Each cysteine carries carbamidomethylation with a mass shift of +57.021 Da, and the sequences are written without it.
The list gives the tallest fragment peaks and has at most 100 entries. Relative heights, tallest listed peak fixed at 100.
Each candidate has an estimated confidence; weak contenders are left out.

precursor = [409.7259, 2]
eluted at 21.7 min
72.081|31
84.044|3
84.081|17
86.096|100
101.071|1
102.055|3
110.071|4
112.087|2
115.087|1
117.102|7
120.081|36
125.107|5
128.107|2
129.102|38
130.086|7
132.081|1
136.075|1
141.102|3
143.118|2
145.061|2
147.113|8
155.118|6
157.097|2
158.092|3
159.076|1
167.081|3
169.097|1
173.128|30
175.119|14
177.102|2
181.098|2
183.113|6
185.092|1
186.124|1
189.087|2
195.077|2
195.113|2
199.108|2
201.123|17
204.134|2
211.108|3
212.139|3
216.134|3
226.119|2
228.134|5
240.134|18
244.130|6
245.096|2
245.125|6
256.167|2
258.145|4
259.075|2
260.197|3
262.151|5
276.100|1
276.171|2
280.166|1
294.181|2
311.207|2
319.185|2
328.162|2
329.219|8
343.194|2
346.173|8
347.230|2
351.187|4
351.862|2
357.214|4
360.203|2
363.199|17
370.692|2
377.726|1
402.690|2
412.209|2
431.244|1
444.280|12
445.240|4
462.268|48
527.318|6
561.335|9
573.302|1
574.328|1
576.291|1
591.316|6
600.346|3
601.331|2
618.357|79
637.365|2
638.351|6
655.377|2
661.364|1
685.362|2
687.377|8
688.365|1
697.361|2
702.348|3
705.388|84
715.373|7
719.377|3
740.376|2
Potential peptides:
1) VQM[Oxidation]PSLK, 0.99
PTMs: oxidation on M3
Chemical formula: C35H63N9O11S
Monoisotopic mass: 817.4368 Da
Matched intensity: 33%
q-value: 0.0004
Neutral mass: 817.437 Da
What each peak is: 72.08 [imm. V], 84.04 [imm. Q-NH3], 84.08 [imm. K-NH3], 86.10 [imm. L/I], 101.07 [imm. Q], 129.10 [y1-H2O], 130.09 [y1-NH3], 147.11 [y1], 211.11 [b2-NH3], 228.13 [b2], 260.20 [y2], 329.22 [y3-H2O], 347.23 [y3], 351.19 [y6-H2O++], 377.73 [p-CH4SO++], 444.28 [y4], 527.32 [y5-CH4SO], 573.30 [y5-H2O], 591.32 [y5], 655.38 [y6-CH4SO], 702.35 [y6-NH3], 719.38 [y6]

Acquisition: Species of origin: Mus musculus. Sample details: material: keratinocytes; genotype: Cre-inducible TurboID-MAP3K1 transgenic. Digestion enzyme: trypsin. Tandem mass spectra were obtained on Orbitrap Eclipse by means of HCD fragmentation.